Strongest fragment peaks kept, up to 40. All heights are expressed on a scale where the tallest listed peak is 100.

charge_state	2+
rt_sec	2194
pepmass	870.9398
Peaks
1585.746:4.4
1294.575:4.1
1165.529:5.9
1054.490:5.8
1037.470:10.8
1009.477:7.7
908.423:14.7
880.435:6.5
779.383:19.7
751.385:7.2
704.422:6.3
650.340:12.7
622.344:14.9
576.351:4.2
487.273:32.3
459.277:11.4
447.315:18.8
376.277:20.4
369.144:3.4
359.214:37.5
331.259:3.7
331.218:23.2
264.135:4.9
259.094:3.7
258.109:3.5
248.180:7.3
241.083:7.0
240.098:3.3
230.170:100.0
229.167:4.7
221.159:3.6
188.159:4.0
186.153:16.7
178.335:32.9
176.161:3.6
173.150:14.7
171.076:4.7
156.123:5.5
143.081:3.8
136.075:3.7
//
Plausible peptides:
1. (+229.16)-EQYEEEQEAK(+229.16) (0.99)
Modified residues: a TMT 6/10/11-plex tag on the N-terminus and a TMT 6/10/11-plex tag on K10; Chemical formula: C69[13C]8H119N15[15N]2O28; Intensity explained: 75%; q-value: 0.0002
Annotated peaks: 136.075 = Imm-Y, 230.170 = tag ion, 240.098 = EQ-H2O internal, 241.083 = EE-H2O internal, 258.109 = EQ internal, 259.094 = EE internal, 331.218 = a(1), 359.214 = b(1), 376.277 = y(1), 447.315 = y(2), 459.277 = a(2), 487.273 = b(2), 576.351 = y(3), 622.344 = a(3), 650.340 = b(3), 704.422 = y(4), 751.385 = a(4), 779.383 = b(4), 880.435 = a(5), 908.423 = b(5), 1009.477 = a(6), 1037.470 = b(6), 1165.529 = b(7), 1294.575 = b(8)

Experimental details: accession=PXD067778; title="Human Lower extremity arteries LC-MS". The sample was sourced from Homo sapiens. Conditions of this sample: material: lower extremity artery. Cleavage enzyme: trypsin. Instrument: TripleTOF 5600; fragmentation: HCD.